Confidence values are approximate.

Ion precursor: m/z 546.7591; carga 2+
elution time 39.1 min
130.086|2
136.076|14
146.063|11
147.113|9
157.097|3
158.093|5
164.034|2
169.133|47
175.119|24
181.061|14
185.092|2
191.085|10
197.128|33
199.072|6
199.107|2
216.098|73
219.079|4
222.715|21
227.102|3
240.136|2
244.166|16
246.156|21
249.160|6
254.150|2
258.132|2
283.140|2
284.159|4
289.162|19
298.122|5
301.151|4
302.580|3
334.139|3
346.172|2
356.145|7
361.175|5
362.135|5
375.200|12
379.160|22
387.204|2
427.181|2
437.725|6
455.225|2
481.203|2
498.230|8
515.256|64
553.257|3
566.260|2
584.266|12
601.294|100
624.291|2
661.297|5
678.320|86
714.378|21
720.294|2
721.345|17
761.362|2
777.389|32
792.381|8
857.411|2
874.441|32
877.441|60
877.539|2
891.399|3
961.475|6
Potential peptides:
* MSPVYPENR, 0.99
Modified residues: none | Theoretical neutral mass: 1091.5070 Da | Explained intensity: 36% | Bonds covered: 7 of 8 | Protein match: Cell division protein ftsZ (KK1_046859, A0A151UII9) | Location: 162-170 | Taxon: Cajanus cajan | Observed mass: 1091.504 Da | Order not fixed by the main ion series: P6-E7
Fragment annotation: 136.076 Imm-Y; 158.093 y1-NH3; 175.119 y1; 191.085 a2; 219.079 b2; 258.132 y4++; 284.159 int. SPV; 289.162 y2; 298.122 b3-H2O; 437.725 y7++; 498.230 y4-NH3; 515.256 y4; 661.297 y5-NH3; 678.320 y5; 777.389 y6; 857.411 y7-NH3; 874.441 y7; 961.475 y8
Likely interfering peptide: SQYIPEEAR [z=2] - 216.098 b2; 246.156 y2; 375.200 y3; 379.160 b3; 601.294 y5; 714.378 y6; 877.441 y7

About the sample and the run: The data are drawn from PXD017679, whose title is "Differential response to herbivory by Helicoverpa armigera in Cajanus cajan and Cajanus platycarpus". Taxonomy: Cajanus cajan. Digestion: trypsin. The experiment used Q Exactive HF as its mass spectrometer.